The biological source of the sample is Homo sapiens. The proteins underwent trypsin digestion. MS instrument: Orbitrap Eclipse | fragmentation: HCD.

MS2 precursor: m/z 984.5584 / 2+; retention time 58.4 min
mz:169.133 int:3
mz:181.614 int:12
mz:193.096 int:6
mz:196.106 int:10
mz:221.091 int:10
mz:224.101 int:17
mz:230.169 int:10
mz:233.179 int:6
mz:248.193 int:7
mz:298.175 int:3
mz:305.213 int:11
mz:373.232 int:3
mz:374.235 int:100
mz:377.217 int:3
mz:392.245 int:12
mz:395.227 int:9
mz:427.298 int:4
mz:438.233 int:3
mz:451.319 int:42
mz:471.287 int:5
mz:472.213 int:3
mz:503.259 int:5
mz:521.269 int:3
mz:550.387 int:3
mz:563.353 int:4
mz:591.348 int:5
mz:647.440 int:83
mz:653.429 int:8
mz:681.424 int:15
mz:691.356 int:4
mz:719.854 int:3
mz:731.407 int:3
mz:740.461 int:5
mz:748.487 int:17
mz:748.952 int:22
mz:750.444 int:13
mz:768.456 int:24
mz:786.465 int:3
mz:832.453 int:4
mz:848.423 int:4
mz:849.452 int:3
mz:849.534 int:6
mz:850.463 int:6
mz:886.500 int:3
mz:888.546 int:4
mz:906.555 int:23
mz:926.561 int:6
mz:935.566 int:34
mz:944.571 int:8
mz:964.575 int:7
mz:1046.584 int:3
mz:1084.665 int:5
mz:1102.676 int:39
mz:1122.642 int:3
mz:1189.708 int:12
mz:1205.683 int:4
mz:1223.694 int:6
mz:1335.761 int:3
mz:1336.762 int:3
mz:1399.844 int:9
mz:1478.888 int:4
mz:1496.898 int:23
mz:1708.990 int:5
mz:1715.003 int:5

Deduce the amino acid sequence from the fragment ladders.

With m/z 984.5584 and charge 2+, the precursor has a neutral mass of 1967.102 Da.

y ions, from the C-terminus, starting at water plus a proton (19.018):
y1 451.319: +432.301 = K(+304.21)
y2 550.387: +99.068 = V
y3 647.440: +97.053 = P
y4 748.487: +101.047 = T
y5 849.534: +101.047 = T
y6 906.555: +57.021 = G
y8 1102.676: +196.121 = perhaps P + V (order unknown)
y9 1189.708: +87.032 = S
y11 1399.844: +210.136 = perhaps L/I + P (order unknown)
y12 1496.898: +97.054 = P
What remains between the final y ion and the whole peptide (MH+)? 471.21 = S(+79.97) with the terminal +304.21

That gives (tmtpro)-S(ph)P<210.136>S<196.121>GTTPVK(tmtpro); these steps do not settle the rest.

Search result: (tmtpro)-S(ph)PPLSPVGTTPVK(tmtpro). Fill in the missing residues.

Gap 210.136 -> PL (210.137)
Gap 196.121 -> PV (196.121)
Whole peptide: calculated 1967.099 Da, measured 1967.102.

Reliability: 99%
What each peak is: int(PLS) 298.175, whole tag 305.213, int(PPLS) 395.227, y1+ 451.319, b2-H3PO4+ 471.287, b1+ 472.213, y2+ 550.387, int(PPLSPV) 591.348, y3+ 647.440, b4-H3PO4+ 681.424, y4+ 748.487, y12++ 748.952, b5-H3PO4+ 768.456, b5-H2O+ 848.423, y5+ 849.534, y6-H2O+ 888.546, y6+ 906.555, precursor-H3PO4++ 935.566, b7-H3PO4+ 964.575, y8-H2O+ 1084.665, y8+ 1102.676, b9-H3PO4+ 1122.642, y9+ 1189.708, b10-H3PO4+ 1223.694, y11+ 1399.844, y12-H2O+ 1478.888, y12+ 1496.898